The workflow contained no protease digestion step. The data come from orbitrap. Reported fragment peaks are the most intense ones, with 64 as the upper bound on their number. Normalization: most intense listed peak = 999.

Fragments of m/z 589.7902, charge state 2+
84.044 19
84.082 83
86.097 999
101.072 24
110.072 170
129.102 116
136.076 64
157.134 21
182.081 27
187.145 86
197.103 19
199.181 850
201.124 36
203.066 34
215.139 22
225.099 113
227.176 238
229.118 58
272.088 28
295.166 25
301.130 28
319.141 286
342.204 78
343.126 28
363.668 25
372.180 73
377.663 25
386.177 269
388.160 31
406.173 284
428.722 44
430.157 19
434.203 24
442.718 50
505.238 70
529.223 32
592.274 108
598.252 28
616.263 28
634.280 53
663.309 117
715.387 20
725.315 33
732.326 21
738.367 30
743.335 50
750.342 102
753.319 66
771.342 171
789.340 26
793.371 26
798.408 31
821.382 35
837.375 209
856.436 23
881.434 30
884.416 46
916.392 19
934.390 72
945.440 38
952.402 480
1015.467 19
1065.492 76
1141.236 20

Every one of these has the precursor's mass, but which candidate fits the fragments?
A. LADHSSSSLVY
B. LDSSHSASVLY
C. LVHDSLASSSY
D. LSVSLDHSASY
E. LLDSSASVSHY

Answer: E (LLDSSASVSHY).

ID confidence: very high
What each peak is: 182.081 [y(1)] | 319.141 [y(2)] | 406.173 [y(3)] | 505.238 [y(4)] | 592.274 [y(5)] | 663.309 [y(6)] | 750.342 [y(7)] | 837.375 [y(8)] | 952.402 [y(9)] | 1065.492 [y(10)] | 227.176 [b(2)] | 342.204 [b(3)] | 301.130 [y(2)-H2O] | 388.160 [y(3)-H2O] | 732.326 [y(7)-H2O] | 934.390 [y(9)-H2O] | 199.181 [a(2)] | 197.103 [SH-CO internal] | 201.124 [LD-CO internal] | 203.066 [DS internal] | 225.099 [SH internal] | 229.118 [LD internal] | 86.097 [L/I immonium] | 110.072 [H immonium] | 136.076 [Y immonium]